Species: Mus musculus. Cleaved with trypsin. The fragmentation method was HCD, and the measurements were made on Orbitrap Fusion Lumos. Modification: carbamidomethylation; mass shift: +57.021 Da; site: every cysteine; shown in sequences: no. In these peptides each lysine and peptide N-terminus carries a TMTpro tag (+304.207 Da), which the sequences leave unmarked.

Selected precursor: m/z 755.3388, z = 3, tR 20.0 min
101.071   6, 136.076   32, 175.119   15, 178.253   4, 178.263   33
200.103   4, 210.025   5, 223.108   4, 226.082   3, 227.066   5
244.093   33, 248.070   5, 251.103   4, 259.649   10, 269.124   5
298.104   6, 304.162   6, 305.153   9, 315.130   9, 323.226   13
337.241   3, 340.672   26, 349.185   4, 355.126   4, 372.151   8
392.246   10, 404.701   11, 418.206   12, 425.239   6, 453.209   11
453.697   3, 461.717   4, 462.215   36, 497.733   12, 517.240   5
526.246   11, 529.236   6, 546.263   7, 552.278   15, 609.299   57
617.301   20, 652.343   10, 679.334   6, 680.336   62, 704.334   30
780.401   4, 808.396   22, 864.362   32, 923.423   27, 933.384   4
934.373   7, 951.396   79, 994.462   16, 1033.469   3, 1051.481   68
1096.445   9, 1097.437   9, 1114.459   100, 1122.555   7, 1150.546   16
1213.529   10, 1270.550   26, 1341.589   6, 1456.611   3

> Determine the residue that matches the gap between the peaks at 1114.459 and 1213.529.
Here the gap is 99.070, a match for valine (V) with its residue mass of 99.068.

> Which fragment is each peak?
175.119 y1 +R, 304.162 y2 +E, 418.206 y3 +N, 546.263 y4 +Q, 617.301 y5 +A, 704.334 y6 +S, 864.362 y7 +C, 951.396 y8 +S, 1114.459 y9 +Y, 1213.529 y10 +V, 1270.550 y11 +G, 1341.589 y12 +A, 1456.611 y13 +D, 392.246 b1 +S, 552.278 b2 +C, 609.299 b3 +G, 680.336 b4 +A, 808.396 b5 +Q, 923.423 b6 +D, 994.462 b7 +A, 1051.481 b8 +G, 1150.546 b9 +V, 529.236 y4-NH3, 933.384 y8-H2O, 934.373 y8-NH3, 1096.445 y9-H2O, 1097.437 y9-NH3, 1033.469 b8-H2O, 652.343 a4, 780.401 a5, 1122.555 a9, 200.103 internal AQ, 223.108 internal YS-CO, 244.093 internal QD, 248.070 internal SC, 251.103 internal YS, 315.130 internal AQD, 372.151 internal QNE, 101.071 Imm-Q, 136.076 Imm-Y

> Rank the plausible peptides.
* SCGAQDAGVYSCSAQNER (confidence 99%)

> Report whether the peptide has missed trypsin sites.
It has none.

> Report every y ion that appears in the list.
y1, y2, y3, y4, y5, y6, y7, y8, y9, y10, y11, y12 and y13.